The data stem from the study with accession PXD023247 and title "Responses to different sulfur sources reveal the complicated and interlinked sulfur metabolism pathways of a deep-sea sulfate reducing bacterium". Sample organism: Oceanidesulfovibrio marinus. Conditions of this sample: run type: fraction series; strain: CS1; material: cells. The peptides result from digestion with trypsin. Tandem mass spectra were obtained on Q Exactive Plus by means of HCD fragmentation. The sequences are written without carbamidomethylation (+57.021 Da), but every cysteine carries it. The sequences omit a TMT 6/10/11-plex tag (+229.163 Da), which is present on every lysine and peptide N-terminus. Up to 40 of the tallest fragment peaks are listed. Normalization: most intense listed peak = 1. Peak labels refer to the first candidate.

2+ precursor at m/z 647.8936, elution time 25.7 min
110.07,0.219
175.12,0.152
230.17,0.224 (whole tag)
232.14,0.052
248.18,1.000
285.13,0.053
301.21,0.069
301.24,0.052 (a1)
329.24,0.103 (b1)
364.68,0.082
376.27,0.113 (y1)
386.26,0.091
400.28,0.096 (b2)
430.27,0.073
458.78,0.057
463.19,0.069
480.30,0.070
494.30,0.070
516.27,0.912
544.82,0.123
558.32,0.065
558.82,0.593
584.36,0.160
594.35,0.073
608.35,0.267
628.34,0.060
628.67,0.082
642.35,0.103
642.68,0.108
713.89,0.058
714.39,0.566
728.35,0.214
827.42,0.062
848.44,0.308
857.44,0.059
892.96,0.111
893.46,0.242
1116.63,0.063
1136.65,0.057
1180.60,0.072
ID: VAQVYEK (0.85)
Mods: only the fixed ones | Chemical formula: C54[13C]8H101N11[15N]2O16 | Calculated mass: 1293.7698 Da | Error: +2.2 ppm | Backbone bonds with an ion: 3 of 6 | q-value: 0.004 | Taxon: Oceanidesulfovibrio marinus | Precursor neutral mass: 1293.773 Da | Stretches of unproven order: Q3-E6